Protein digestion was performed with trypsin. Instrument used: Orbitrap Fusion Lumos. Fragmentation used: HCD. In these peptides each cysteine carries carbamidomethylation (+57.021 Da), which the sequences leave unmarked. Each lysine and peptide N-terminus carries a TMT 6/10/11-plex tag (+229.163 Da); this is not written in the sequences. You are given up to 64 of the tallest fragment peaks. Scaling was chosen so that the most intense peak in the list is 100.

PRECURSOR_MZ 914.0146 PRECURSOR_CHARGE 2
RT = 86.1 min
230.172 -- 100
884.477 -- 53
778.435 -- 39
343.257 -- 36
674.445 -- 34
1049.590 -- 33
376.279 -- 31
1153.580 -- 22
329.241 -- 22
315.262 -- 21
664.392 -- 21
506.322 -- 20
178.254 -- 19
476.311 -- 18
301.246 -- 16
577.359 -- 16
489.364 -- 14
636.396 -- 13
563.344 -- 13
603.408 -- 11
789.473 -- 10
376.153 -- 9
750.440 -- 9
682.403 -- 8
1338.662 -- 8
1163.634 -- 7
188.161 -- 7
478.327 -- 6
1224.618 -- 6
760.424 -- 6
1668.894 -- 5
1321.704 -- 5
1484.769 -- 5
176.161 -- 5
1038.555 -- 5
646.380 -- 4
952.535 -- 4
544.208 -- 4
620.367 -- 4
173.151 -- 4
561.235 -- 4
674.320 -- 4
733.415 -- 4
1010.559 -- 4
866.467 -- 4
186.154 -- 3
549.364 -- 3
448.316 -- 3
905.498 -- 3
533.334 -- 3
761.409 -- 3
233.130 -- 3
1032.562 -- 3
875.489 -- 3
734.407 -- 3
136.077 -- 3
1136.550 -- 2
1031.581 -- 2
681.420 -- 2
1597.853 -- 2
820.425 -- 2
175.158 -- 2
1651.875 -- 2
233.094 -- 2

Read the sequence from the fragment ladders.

The neutral mass is 1826.015 Da for the 2+ precursor at m/z 914.0146.

y ions read from the C-terminal end; the starting point is water plus a proton (19.018):
y1 376.279: +357.261 = K(+229.16)
y2 489.364: +113.085 = L/I
y3 603.408: +114.044 = N
y4 674.445: +71.037 = A
y5 789.473: +115.028 = D
y6 952.535: +163.062 = Y
y7 1049.590: +97.055 = P
y8 1163.634: +114.044 = N
y10 1321.704: +158.070 = perhaps A + S, or G + T (order unknown)
y11 1484.769: +163.065 = Y
Step from the last y ion to MH+: 342.25 = L/I with the terminal +229.16

b-ion series, N-terminus onward, starting at 1.007 (a proton):
b1 343.257: +342.250 = L/I with the terminal +229.16
b2 506.322: +163.065 = Y
b3 563.344: +57.022 = G
b4 664.392: +101.048 = T
b5 778.435: +114.043 = N
b6 875.489: +97.054 = P
b7 1038.555: +163.066 = Y
b8 1153.580: +115.025 = D
b9 1224.618: +71.038 = A
b10 1338.662: +114.044 = N
What remains between the final b ion and the whole peptide (MH+, less water)? 470.35 = perhaps K(+229.16) + L/I (order unknown)

Record: peptide LYGTNPYDANIK, matched; mass 1825.998 Da, calculated. The ladders do not distinguish L from I.

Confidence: 0.99
Interpreted peaks: 376.279 (y1+), 489.364 (y2+), 603.408 (y3+), 674.445 (y4+), 789.473 (y5+), 952.535 (y6+), 1049.590 (y7+), 1163.634 (y8+), 1321.704 (y10+), 1484.769 (y11+), 343.257 (b1+), 506.322 (b2+), 563.344 (b3+), 664.392 (b4+), 778.435 (b5+), 875.489 (b6+), 1038.555 (b7+), 1153.580 (b8+), 1224.618 (b9+), 1338.662 (b10+), 1031.581 (y7-H2O+), 1032.562 (y7-NH3+), 646.380 (b4-H2O+), 760.424 (b5-H2O+), 761.409 (b5-NH3+), 1136.550 (b8-NH3+), 315.262 (a1+), 478.327 (a2+), 636.396 (a4+), 750.440 (a5+), 1010.559 (a7+), 905.498 (p-NH3++), 376.153 (internal PYD), 561.235 (internal PYDAN), 674.320 (internal PYDANI), 136.077 (imm(Y)), 230.172 (cleaved tag)